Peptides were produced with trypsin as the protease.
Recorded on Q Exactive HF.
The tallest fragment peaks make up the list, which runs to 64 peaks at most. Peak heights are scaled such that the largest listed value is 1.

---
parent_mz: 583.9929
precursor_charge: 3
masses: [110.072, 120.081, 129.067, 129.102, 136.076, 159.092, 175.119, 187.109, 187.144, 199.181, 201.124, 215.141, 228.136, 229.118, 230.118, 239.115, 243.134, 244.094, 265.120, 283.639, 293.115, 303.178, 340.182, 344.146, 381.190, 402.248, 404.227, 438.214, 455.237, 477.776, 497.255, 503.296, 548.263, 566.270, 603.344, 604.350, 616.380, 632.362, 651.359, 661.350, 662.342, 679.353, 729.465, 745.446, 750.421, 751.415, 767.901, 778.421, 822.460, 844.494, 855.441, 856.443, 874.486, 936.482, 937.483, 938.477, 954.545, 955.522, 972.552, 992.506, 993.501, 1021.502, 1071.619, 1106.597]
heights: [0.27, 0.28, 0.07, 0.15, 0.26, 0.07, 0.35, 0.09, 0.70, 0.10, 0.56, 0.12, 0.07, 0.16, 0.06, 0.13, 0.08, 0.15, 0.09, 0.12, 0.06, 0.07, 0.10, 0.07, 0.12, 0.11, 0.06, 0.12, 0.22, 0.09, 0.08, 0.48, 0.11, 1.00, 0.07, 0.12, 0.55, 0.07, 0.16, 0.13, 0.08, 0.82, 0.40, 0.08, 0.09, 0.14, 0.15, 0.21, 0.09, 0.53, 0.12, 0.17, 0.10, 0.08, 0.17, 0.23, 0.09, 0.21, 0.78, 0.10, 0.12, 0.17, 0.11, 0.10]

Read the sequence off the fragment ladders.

The precursor's neutral mass is 1748.957 Da, given m/z 583.9929 and charge 3+.

The y ladder begins at 19.018 (water plus a proton) and is read from the C-terminus:
y1 175.119: +156.101 = R
y3 402.248: +227.129 = perhaps A + R, or L/I + N, or Q + V (order unknown)
y4 503.296: +101.048 = T
y5 616.380: +113.084 = L/I
y6 729.465: +113.085 = L/I
y7 844.494: +115.029 = D
y8 972.552: +128.058 = Q
y9 1071.619: +99.067 = V
Gap from the last y ion to MH+: 678.35 = a stretch of undetermined residues

Beginning at a proton (1.007), read the b ions from the N-terminus:
b2 239.115: +238.108 = perhaps H + T (order unknown)
b4 381.190: +142.075 = tentatively A + A
b5 438.214: +57.024 = G
b6 566.270: +128.056 = Q
b7 679.353: +113.083 = L/I
b8 778.421: +99.068 = V
b10 1021.502: +243.081 = perhaps D + Q, or E + N, or G + W (order unknown)

So far the sequence reads [gap 238.108][gap 142.075]GQLVQDLLT[gap 227.129]R, with masses in place of the unread parts. Leu and Ile weigh the same, so both are written L.

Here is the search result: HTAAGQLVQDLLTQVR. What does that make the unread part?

238.108 Da is HT, whose residues add up to 238.107.
142.075 Da is AA, whose residues add up to 142.074.
227.129 Da is QV, whose residues add up to 227.127.
Calculated mass 1748.953 Da; observed 1748.957 Da.

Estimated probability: 99%
Interpreted peaks:
- imm H, 110.07
- AG internal, 129.07
- y1, 175.12
- LT-CO internal, 187.14
- DL-CO internal, 201.12
- LT internal, 215.14
- VQ internal, 228.14
- DL internal, 229.12
- b2, 239.12
- QD internal, 244.09
- b6++, 283.64
- b7++, 340.18
- b4, 381.19
- y3, 402.25
- b5, 438.21
- y8-H2O++, 477.78
- y4, 503.30
- b6-H2O, 548.26
- b6, 566.27
- y5, 616.38
- a7, 651.36
- b7-H2O, 661.35
- b7, 679.35
- y6, 729.47
- b8, 778.42
- y7, 844.49
- y8-H2O, 954.55
- y8-NH3, 955.52
- y8, 972.55
- b10, 1021.50
- y9, 1071.62